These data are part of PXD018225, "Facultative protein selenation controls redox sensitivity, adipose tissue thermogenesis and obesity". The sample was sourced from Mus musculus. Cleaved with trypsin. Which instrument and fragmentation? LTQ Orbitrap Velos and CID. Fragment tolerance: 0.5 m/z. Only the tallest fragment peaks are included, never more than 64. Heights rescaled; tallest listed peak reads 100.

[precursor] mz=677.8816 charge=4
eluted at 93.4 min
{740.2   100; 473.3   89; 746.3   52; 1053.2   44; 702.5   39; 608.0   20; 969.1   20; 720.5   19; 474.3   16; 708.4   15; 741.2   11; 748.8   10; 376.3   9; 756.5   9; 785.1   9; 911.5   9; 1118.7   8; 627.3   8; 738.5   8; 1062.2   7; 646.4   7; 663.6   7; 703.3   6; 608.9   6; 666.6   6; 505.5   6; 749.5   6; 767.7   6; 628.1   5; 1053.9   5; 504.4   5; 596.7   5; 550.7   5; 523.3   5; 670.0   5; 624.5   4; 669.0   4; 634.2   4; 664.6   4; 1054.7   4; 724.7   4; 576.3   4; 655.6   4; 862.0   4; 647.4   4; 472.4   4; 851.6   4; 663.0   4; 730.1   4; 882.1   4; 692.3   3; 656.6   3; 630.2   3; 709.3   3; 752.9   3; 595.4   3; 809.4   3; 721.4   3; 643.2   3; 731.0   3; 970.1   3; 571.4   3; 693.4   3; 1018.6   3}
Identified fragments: 376.3 [y1]; 473.3 [y2]; 474.3 [y2 isotope]; 595.4 [b3]; 627.3 [b7^2]; 692.3 [b4]; 720.5 [b9^2]; 740.2 [b10-H2O^2]; 748.8 [b10^2]; 862.0 [b12^2]; 911.5 [b13^2]; 969.1 [b14^2]; 1018.6 [b15^2]; 1053.2 [b16-H2O^2]; 1062.2 [b16^2]; 1118.7 [b17^2]
Ranked matches:
* (tmt)-FSMPGFK(tmt)GEGPEVDVSLPK(tmt)	near certain
Bonds covered: 12 of 18
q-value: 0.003
Protein match: AHNAK nucleoprotein (Ahnak, E9Q616)
Species: Mus musculus
Measured neutral mass: 2707.497 Da
Order not shown by the fragments: F1-M3, G5-K7, G8-E9, P11-E12